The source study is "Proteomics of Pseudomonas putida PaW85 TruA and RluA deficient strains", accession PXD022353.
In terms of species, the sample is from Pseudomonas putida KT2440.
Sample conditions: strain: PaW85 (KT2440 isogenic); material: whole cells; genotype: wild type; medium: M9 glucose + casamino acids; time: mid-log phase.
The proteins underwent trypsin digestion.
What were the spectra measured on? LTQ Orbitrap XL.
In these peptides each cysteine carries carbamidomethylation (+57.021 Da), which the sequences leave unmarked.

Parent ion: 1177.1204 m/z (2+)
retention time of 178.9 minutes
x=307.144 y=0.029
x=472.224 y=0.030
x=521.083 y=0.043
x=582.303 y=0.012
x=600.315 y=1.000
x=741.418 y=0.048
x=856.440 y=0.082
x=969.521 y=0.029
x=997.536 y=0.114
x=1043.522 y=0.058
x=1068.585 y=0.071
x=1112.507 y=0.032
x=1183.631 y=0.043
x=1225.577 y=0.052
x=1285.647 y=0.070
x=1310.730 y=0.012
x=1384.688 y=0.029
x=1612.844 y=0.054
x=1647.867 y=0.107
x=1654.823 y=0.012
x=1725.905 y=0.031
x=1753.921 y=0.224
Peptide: IADEAKLDLVEISADAVPPVCK [0.90]
Modified residues: only the fixed ones
Monoisotopic mass: 2352.2247 Da
Mass error: +0.7 ppm
Share of listed intensity explained: 80%
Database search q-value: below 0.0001
From protein: Translation initiation factor IF-3 (infC, Q88K26)
Position in protein: 49-70
Protein's organism: Pseudomonas putida
Interpreted peaks: 600.315 is y5, 1753.921 is b17, 856.440 is b8, 1068.585 is b10, 1285.647 is y12, 1043.522 is y10, 1612.844 is y15, 741.418 is b7, 1725.905 is y16, 307.144 is y2, 1384.688 is y13, 969.521 is b9, 1654.823 is b16, 1310.730 is b12